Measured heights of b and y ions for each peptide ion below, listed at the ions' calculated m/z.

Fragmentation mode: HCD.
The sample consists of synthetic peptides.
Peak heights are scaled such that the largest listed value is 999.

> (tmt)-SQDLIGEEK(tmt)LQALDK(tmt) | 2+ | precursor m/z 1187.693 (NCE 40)
-----
317.2022 [130] [b_1]
376.2757 [599] [y_1]
445.2608 [100] [b_2]
491.3027 [110] [y_2]
560.2878 [999] [b_3]
604.3867 [70] [y_3]
673.3718 [410] [b_4]
675.4238 [130] [y_4]
701.9371 [20] [y_8++]
786.4559 [310] [b_5]
794.9692 [40] [y_10++]
803.4824 [80] [y_5]
843.4774 [70] [b_6]
850.4852 [90] [b_11++]
886.0037 [30] [b_12++]
908.0532 [30] [y_12++]
916.5665 [80] [y_6]
972.5200 [90] [b_7]
1101.5625 [80] [b_8]
1273.8243 [40] [y_7]
1402.8669 [30] [y_8]
1458.8204 [60] [b_9]
1571.9045 [40] [b_10]
1588.9310 [50] [y_10]
-----

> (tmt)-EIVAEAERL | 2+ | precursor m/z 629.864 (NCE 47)
-----
132.1019 [60] [y_1]
288.2030 [260] [y_2]
359.2128 [999] [b_1]
417.2456 [40] [y_3]
472.2969 [729] [b_2]
488.2827 [170] [y_4]
571.3653 [619] [b_3]
617.3253 [20] [y_5]
642.4024 [470] [b_4]
688.3624 [50] [y_6]
771.4450 [340] [b_5]
787.4308 [170] [y_7]
842.4821 [70] [b_6]
900.5149 [50] [y_8]
971.5247 [60] [b_7]
-----

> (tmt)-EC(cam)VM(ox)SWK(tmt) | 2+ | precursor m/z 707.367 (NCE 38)
-----
359.2128 [999] [b_1]
376.2757 [859] [y_1]
519.2435 [989] [b_2]
562.3550 [699] [y_2]
618.3119 [609] [b_3]
649.3871 [609] [y_3]
765.3473 [70] [b_4]
796.4225 [50] [y_4]
852.3793 [40] [b_5]
1038.4586 [40] [b_6]
1055.5215 [20] [y_6]
-----

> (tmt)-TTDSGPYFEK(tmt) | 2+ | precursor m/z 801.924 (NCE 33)
-----
331.2179 [230] [b_1]
376.2757 [509] [y_1]
432.2656 [110] [b_2]
505.3183 [210] [y_2]
547.2925 [999] [b_3]
634.3245 [220] [b_4]
652.3867 [180] [y_3]
691.3460 [240] [b_5]
788.3987 [30] [b_6]
815.4501 [40] [y_4]
912.5028 [200] [y_5]
951.4621 [130] [b_7]
969.5243 [190] [y_6]
1056.5563 [669] [y_7]
1098.5305 [120] [b_8]
1171.5833 [90] [y_8]
1227.5731 [160] [b_9]
1272.6310 [130] [y_9]
-----

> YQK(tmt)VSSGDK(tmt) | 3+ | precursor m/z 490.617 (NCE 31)
-----
292.1292 [320] [b_2]
318.1817 [30] [y_4++]
325.1972 [999] [b_3++]
374.7314 [70] [b_4++]
376.2757 [280] [y_1]
418.2474 [60] [b_5++]
491.3027 [180] [y_2]
548.3242 [420] [y_3]
589.8609 [729] [y_7++]
635.3562 [779] [y_4]
649.3871 [270] [b_3]
653.8902 [60] [y_8++]
722.3882 [919] [y_5]
748.4555 [40] [b_4]
821.4566 [140] [y_6]
835.4875 [10] [b_5]
-----

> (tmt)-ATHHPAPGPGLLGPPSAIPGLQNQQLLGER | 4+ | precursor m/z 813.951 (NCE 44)
-----
175.1190 [390] [y_1]
181.0951 [70] [y_3++]
301.2073 [190] [b_1]
304.1616 [40] [y_2]
338.6901 [290] [b_4++]
361.1830 [250] [y_3]
387.2164 [70] [b_5++]
402.2550 [240] [b_2]
422.2378 [240] [y_7++]
422.7350 [360] [b_6++]
474.2671 [160] [y_4]
479.2592 [40] [y_8++]
499.7721 [200] [b_8++]
539.3139 [839] [b_3]
576.8092 [639] [b_10++]
587.3511 [140] [y_5]
633.3513 [579] [b_11++]
634.3580 [100] [b_18+++]
676.3728 [999] [b_4]
689.8933 [130] [b_12++]
715.4097 [140] [y_6]
718.4040 [340] [b_13++]
773.4256 [120] [b_5]
815.4568 [30] [b_15++]
843.4683 [160] [y_7]
844.4627 [799] [b_6]
894.4913 [30] [b_17++]
957.5112 [240] [y_8]
998.5369 [60] [b_8]
1085.5698 [150] [y_9]
1198.6538 [70] [y_10]
1255.6753 [150] [y_11]
1265.6952 [40] [b_11]
1352.7281 [619] [y_12]
1378.7793 [50] [b_12]
1435.8008 [90] [b_13]
-----

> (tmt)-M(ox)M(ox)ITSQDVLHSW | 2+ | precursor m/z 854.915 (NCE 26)
-----
205.0972 [20] [y_1]
292.1292 [82] [y_2]
377.2056 [61] [b_1]
429.1881 [693] [y_3]
542.2722 [163] [y_4]
637.3251 [82] [b_3]
641.3406 [163] [y_5]
709.3545 [918] [b_10++]
738.3727 [143] [b_4]
752.8705 [775] [b_11++]
756.3675 [41] [y_6]
825.4048 [82] [b_5]
953.4634 [82] [b_6]
971.4581 [41] [y_8]
1068.4904 [408] [b_7]
1072.5059 [61] [y_9]
1167.5587 [449] [b_8]
1185.5898 [41] [y_10]
1280.6428 [999] [b_9]
-----

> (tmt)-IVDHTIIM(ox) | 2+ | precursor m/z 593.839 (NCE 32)
-----
166.0532 [310] [y_1]
279.1373 [380] [y_2]
343.2543 [20] [b_1]
347.7079 [320] [b_4++]
392.2214 [30] [y_3]
398.2318 [999] [b_5++]
442.3227 [40] [b_2]
454.7738 [270] [b_6++]
493.2690 [20] [y_4]
511.3158 [100] [b_7++]
557.3496 [280] [b_3]
694.4086 [220] [b_4]
795.4562 [340] [b_5]
908.5403 [200] [b_6]
1021.6243 [30] [b_7]
-----

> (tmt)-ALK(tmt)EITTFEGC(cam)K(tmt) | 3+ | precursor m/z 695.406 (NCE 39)
-----
301.2073 [779] [b_1]
376.2757 [999] [y_1]
386.2783 [220] [b_3++]
414.2914 [380] [b_2]
450.7996 [989] [b_4++]
507.3416 [340] [b_5++]
536.3064 [250] [y_2]
557.8654 [300] [b_6++]
593.3278 [789] [y_3]
608.3893 [140] [b_7++]
722.3704 [380] [y_4]
746.4448 [190] [b_9++]
771.5493 [130] [b_3]
774.9555 [60] [b_10++]
869.4388 [240] [y_5]
900.5919 [300] [b_4]
970.4865 [240] [y_6]
1013.6760 [110] [b_5]
1071.5342 [250] [y_7]
1114.7236 [60] [b_6]
1184.6183 [120] [y_8]
1313.6609 [100] [y_9]
-----

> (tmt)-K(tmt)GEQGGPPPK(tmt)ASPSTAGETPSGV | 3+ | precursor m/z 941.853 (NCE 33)
-----
118.0863 [20] [y_1]
175.1077 [30] [y_2]
262.1397 [130] [y_3]
359.1925 [999] [y_4]
387.2497 [40] [b_3++]
451.2790 [40] [b_4++]
460.2402 [210] [y_5]
479.7897 [30] [b_5++]
508.3005 [210] [b_6++]
556.8268 [150] [b_7++]
587.4281 [40] [b_1]
605.3532 [30] [b_8++]
646.3043 [10] [y_7]
773.4922 [40] [b_3]
832.5085 [110] [b_10++]
868.0271 [150] [b_11++]
901.5507 [30] [b_4]
904.9832 [20] [y_17++]
911.5432 [230] [b_12++]
958.5722 [30] [b_5]
1002.4738 [30] [y_11]
1003.5855 [50] [b_14++]
1015.5937 [120] [b_6]
1054.1094 [60] [b_15++]
1089.6279 [90] [b_16++]
1112.6465 [10] [b_7]
1118.1387 [70] [b_17++]
1182.6599 [260] [b_18++]
1233.1838 [260] [b_19++]
-----

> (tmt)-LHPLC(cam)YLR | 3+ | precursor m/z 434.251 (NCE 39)
-----
175.1190 [270] [y_1]
240.6602 [100] [b_2++]
288.2030 [70] [y_2]
289.1866 [40] [b_3++]
343.2543 [999] [b_1]
345.7286 [30] [b_4++]
411.2206 [40] [y_6++]
425.7440 [30] [b_5++]
451.2664 [150] [y_3]
480.3132 [829] [b_2]
611.2970 [669] [y_4]
724.3810 [400] [y_5]
821.4338 [130] [y_6]
-----

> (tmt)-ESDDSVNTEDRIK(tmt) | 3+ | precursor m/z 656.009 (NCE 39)
-----
323.2341 [999] [y_3++]
359.2128 [250] [b_1]
376.2757 [589] [y_1]
380.7476 [490] [y_4++]
445.2689 [30] [y_5++]
446.2448 [60] [b_2]
489.3598 [290] [y_2]
495.7927 [50] [y_6++]
552.8141 [50] [y_7++]
561.2718 [240] [b_3]
602.3484 [40] [y_8++]
645.4609 [60] [y_3]
645.8644 [410] [y_9++]
676.2987 [380] [b_4]
703.3779 [160] [y_10++]
739.3339 [80] [b_11++]
760.4879 [20] [y_4]
760.8914 [30] [y_11++]
763.3307 [230] [b_5]
795.8759 [30] [b_12++]
804.4073 [130] [y_12++]
862.3992 [100] [b_6]
976.4421 [60] [b_7]
990.5781 [20] [y_6]
1077.4897 [10] [b_8]
1104.6211 [20] [y_7]
1206.5323 [20] [b_9]
1321.5593 [20] [b_10]
-----

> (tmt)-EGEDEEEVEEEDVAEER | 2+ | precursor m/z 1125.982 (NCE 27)
-----
175.1190 [330] [y_1]
304.1616 [460] [y_2]
359.2128 [320] [b_1]
433.2041 [60] [y_3]
504.2412 [150] [y_4]
545.2769 [210] [b_3]
603.3097 [999] [y_5]
660.3038 [749] [b_4]
718.3366 [170] [y_6]
789.3464 [150] [b_5]
847.3792 [140] [y_7]
918.3890 [190] [b_6]
976.4218 [150] [y_8]
1047.4316 [390] [b_7]
1105.4644 [170] [y_9]
1146.5000 [150] [b_8]
1204.5328 [90] [y_10]
1275.5426 [130] [b_9]
1333.5754 [90] [y_11]
1404.5852 [90] [b_10]
1462.6180 [80] [y_12]
1591.6605 [220] [y_13]
1648.6547 [290] [b_12]
-----